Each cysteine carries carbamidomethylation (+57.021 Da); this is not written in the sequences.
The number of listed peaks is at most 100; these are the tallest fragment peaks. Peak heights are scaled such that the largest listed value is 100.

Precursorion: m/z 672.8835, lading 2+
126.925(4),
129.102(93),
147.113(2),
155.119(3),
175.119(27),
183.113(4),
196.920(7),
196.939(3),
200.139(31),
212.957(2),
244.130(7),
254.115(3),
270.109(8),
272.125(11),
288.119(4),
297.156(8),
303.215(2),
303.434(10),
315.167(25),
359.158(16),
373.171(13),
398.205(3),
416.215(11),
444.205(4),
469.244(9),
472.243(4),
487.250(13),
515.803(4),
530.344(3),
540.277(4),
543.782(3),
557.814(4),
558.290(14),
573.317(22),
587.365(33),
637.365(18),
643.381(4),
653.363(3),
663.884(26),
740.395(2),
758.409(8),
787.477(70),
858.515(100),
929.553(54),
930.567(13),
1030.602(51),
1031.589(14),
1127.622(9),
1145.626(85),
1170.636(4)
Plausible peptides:
1. AKDTAALSGGGLKR - 0.99
Modified residues: none
Theoretical neutral mass: 1343.7521 Da
Matched intensity: 77%
Cleavages seen: 10 of 13
Protein's organism: Stylophora pistillata
Stretches of unproven order: L7-S8, G10-L12
Peak identities: 175.119 (y1), 183.113 (b2-NH3), 200.139 (b2), 244.130 (internal-KD), 270.109 (internal-DTA-H2O), 288.119 (internal-DTA), 297.156 (b3-H2O), 303.215 (y2), 315.167 (b3), 359.158 (internal-DTAA), 398.205 (b4-H2O), 416.215 (b4), 469.244 (b5-H2O), 487.250 (b5), 515.803 (y11^2), 530.344 (y5), 540.277 (b6-H2O), 558.290 (b6), 573.317 (y12^2), 587.365 (y6), 637.365 (y13^2), 653.363 (b7-H2O), 663.884 (precursor-H2O^2), 740.395 (b8-H2O), 758.409 (b8), 787.477 (y8), 858.515 (y9), 929.553 (y10), 1030.602 (y11), 1127.622 (y12-H2O), 1145.626 (y12), 1170.636 (b13)

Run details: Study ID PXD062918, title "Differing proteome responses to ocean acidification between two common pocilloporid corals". Species sampled: Stylophora pistillata. Tissue lysed in 5% SDS buffer with grinding and sonication, reduced (DTT), alkylated (IAA), ethanol-precipitated, digested with trypsin, C18 SPE desalted; label-free LC-MS/MS on Q Exactive HF (P. damicornis) and Orbitrap Fusion Lumos. Sample conditions: material: whole body tissue; treatment: seawater pCO2 ~940 ppm; time: 62 days; medium: seawater at 28 C; method: Q Exactive HF, label-free. The protein sample was treated with trypsin for digestion. Fragmented using HCD.